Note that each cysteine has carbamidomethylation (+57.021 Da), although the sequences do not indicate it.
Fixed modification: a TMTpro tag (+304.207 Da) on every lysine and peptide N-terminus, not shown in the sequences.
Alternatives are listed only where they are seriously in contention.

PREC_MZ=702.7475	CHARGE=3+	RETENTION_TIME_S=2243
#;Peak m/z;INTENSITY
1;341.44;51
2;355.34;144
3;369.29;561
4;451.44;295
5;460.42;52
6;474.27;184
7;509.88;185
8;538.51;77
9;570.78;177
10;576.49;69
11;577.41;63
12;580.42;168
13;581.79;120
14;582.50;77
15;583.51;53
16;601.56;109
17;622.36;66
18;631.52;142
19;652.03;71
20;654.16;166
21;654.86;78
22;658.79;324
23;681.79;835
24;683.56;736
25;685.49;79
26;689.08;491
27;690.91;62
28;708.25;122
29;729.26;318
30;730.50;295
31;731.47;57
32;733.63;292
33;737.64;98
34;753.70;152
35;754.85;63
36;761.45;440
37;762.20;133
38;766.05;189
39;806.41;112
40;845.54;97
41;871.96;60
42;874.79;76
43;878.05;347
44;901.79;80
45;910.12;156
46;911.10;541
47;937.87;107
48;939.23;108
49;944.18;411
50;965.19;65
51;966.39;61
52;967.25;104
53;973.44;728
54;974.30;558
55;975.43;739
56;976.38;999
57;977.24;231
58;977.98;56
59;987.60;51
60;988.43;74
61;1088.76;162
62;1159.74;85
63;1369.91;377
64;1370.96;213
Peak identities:
601.56  y5
845.54  y7 +DE
1088.76  y10 +GSV
1159.74  y11 +A
580.42  y11²⁺
1369.91  y13 +PL
685.49  y13²⁺
737.64  b1 +K
369.29  b1²⁺
509.88  b4²⁺ +PLA
538.51  b5²⁺ +G
631.52  b7²⁺ +SV
689.08  b8²⁺ +D
753.70  b9²⁺ +E
874.79  b11²⁺ +QN
910.12  b12²⁺ +A
341.44  y3-H2O
1370.96  y13 iso1
Best candidate: KPLAGSVDEQNALR (secure, 99%)
Chemical formula: C79[13C]14H158N22[15N]4O28
Calculated monoisotopic mass: 2105.2090 Da
Precursor error: +5.5 ppm
Intensity explained: 23%
Bond coverage: 9 of 13
Neutral mass: 2105.221 Da
Order not shown by the fragments: P2-L3, S6-V7, Q10-N11, L13-R14

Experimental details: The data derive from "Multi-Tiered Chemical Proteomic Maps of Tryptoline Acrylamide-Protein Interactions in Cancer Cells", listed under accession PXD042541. Origin (species): Homo sapiens. The proteins were cleaved with trypsin. Fragmentation type: CID. MS2 resolution: low (0.5 m/z tolerance).